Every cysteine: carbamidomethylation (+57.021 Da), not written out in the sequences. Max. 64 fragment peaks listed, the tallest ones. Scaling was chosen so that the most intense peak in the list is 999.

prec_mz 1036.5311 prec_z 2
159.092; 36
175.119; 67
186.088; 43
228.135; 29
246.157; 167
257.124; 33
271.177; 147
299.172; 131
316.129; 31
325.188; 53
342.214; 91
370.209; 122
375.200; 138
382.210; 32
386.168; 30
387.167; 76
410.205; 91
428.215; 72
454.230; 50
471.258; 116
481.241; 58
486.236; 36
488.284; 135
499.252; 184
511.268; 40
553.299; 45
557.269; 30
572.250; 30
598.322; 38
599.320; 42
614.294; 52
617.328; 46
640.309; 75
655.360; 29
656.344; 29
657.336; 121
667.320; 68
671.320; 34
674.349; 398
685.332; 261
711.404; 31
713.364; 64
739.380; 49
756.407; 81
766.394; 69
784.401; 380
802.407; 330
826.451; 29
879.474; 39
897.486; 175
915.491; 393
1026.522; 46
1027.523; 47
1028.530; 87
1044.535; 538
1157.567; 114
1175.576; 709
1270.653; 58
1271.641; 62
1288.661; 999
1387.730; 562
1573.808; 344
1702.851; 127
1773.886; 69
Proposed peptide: AGGLAEWVLMELQGEIEAR
Assignment confidence: 99%
PTMs: none | Chemical formula: C91H146N24O29S | Share of listed intensity explained: 90% | Protein match: Chromosome transmission fidelity protein 8 homolog (CHTF8, P0CG13) | Position in protein: 11-29 | Residues the ladder does not order: A1-G3
Fragment assignments:
159.092; 36 = W immonium
175.119; 67 = y1+
186.088; 43 = b3+
228.135; 29 = internal GGL
246.157; 167 = y2+
257.124; 33 = n/a
271.177; 147 = a4+
299.172; 131 = b4+
316.129; 31 = internal EW
325.188; 53 = n/a
342.214; 91 = a5+
370.209; 122 = b5+
375.200; 138 = y3+
382.210; 32 = n/a
386.168; 30 = n/a
387.167; 76 = internal AEW
410.205; 91 = n/a
428.215; 72 = internal ELQG
454.230; 50 = n/a
471.258; 116 = y4-NH3+
481.241; 58 = b6-H2O+
486.236; 36 = internal AEWV
488.284; 135 = y4+
499.252; 184 = b6+
511.268; 40 = n/a
553.299; 45 = n/a
557.269; 30 = n/a
572.250; 30 = n/a
598.322; 38 = n/a
599.320; 42 = y5-H2O+
614.294; 52 = n/a
617.328; 46 = y5+
640.309; 75 = n/a
655.360; 29 = n/a
656.344; 29 = y6-H2O+
657.336; 121 = a7+
667.320; 68 = b7-H2O+
671.320; 34 = n/a
674.349; 398 = y6+
685.332; 261 = b7+
711.404; 31 = n/a
713.364; 64 = n/a
739.380; 49 = n/a
756.407; 81 = a8+
766.394; 69 = b8-H2O+
784.401; 380 = b8+
802.407; 330 = y7+
826.451; 29 = n/a
879.474; 39 = b9-H2O+
897.486; 175 = b9+
915.491; 393 = y8+
1026.522; 46 = y9-H2O+
1027.523; 47 = p-H2O++
1028.530; 87 = b10+
1044.535; 538 = y9+
1157.567; 114 = b11+
1175.576; 709 = y10+
1270.653; 58 = b12+
1271.641; 62 = y11-NH3+
1288.661; 999 = y11+
1387.730; 562 = y12+
1573.808; 344 = y13+
1702.851; 127 = y14+
1773.886; 69 = y15+

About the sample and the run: Sample from Homo sapiens. Proteins were subjected to digestion with trypsin. Fragmentation was carried out by HCD.